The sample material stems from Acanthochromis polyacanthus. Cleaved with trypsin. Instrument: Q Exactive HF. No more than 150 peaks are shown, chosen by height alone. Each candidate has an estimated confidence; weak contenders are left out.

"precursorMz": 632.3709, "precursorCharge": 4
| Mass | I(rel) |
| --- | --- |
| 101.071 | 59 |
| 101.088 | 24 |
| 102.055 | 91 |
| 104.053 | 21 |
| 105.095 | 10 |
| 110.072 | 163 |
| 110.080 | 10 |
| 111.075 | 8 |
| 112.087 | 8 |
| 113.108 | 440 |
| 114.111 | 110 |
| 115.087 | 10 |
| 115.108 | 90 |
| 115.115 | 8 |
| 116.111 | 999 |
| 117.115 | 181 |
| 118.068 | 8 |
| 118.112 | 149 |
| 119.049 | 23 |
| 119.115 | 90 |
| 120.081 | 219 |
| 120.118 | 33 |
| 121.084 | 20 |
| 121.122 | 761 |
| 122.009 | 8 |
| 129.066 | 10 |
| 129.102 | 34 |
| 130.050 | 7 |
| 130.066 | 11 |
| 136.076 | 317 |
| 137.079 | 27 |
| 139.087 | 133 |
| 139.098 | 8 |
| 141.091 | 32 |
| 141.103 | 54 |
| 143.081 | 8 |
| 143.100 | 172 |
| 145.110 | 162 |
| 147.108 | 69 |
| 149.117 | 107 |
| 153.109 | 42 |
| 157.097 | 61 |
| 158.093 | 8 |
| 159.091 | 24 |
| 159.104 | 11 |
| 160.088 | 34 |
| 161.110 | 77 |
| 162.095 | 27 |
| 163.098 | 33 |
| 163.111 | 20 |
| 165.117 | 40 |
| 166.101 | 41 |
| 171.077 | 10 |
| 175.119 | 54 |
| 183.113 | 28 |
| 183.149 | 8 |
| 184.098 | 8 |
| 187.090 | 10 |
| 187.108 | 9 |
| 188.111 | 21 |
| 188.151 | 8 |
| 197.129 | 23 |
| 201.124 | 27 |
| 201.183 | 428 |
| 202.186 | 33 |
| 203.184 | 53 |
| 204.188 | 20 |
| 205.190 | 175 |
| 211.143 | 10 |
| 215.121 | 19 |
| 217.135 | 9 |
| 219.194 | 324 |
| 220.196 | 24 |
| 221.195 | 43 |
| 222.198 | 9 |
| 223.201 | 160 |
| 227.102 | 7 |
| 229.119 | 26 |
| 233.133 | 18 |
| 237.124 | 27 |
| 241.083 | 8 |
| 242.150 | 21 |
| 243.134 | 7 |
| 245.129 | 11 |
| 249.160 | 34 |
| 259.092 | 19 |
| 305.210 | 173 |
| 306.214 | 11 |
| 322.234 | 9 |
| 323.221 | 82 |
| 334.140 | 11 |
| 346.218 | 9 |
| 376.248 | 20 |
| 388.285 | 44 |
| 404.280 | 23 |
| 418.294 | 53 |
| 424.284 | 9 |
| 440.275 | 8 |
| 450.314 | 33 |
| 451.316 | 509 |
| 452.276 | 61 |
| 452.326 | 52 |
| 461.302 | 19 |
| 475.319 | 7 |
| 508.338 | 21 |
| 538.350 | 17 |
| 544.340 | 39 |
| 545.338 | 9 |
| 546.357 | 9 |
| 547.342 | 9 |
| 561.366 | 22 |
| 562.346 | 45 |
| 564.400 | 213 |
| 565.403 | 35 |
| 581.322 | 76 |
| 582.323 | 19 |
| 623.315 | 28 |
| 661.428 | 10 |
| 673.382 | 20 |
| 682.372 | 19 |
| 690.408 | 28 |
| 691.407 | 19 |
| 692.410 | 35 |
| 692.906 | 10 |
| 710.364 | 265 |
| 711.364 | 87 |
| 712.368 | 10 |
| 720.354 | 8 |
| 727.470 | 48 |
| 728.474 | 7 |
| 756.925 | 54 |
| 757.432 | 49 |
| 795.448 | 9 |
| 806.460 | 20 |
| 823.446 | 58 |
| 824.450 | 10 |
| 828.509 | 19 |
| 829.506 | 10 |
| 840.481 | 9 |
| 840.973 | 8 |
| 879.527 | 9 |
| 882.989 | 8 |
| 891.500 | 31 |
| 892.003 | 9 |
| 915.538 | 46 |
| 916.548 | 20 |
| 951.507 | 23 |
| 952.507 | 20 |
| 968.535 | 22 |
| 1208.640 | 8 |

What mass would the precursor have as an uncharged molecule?
That works out to 2525.454 Da: (m/z − 1.00728) × 4.

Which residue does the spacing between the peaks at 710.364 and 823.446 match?
The gap amounts to 113.082; the matching residue is leucine or isoleucine (L/I) at residue mass 113.084.

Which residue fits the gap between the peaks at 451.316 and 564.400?
Delta = 113.084; match: leucine or isoleucine (L/I) (residue mass 113.084).

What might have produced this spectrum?
1. (+304.21)-FEEIQK(+304.21)EVSTYIK(+304.21) - confident, 99%

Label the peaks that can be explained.
116.111 -> tag reporter, 121.122 -> tag reporter, 451.316 -> y1, 113.108 -> tag reporter, 136.076 -> imm(Y), 710.364 -> b3, 564.400 -> y2, 117.115 -> tag reporter, 305.210 -> intact tag, 118.112 -> tag reporter, 114.111 -> tag reporter, 102.055 -> imm(E), 119.115 -> tag reporter, 115.108 -> tag reporter, 711.364 -> b3 M+1, 581.322 -> b2, 452.276 -> b1, 101.071 -> imm(Q), 823.446 -> b4, 756.925 -> b7++, 757.432 -> b7++ M+1, 915.538 -> y5, 565.403 -> y2 M+1, 692.410 -> b6++, 120.118 -> tag reporter, 891.500 -> b10-H2O++, 690.408 -> internal QK(+304.21)E, 137.079 -> imm(Y) M+1, 951.507 -> b5, 952.507 -> b5 M+1, 916.548 -> y5 M+1, 806.460 -> b8++, 691.407 -> internal QK(+304.21)E M+1, 828.509 -> y4, 582.323 -> b2 M+1, 682.372 -> a3, 306.214 -> intact tag M+1, 824.450 -> b4 M+1, 712.368 -> b3 M+2, 692.906 -> b6++ M+1, 829.506 -> y4 M+1, 892.003 -> b10-H2O++ M+1, 795.448 -> a4, 424.284 -> a1, 115.115 -> tag reporter

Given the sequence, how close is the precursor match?
We calculate m/z 632.3700, so the error is +1.4 ppm.

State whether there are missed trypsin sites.
1, after K6.

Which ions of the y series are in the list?
y1, y2, y4 and y5.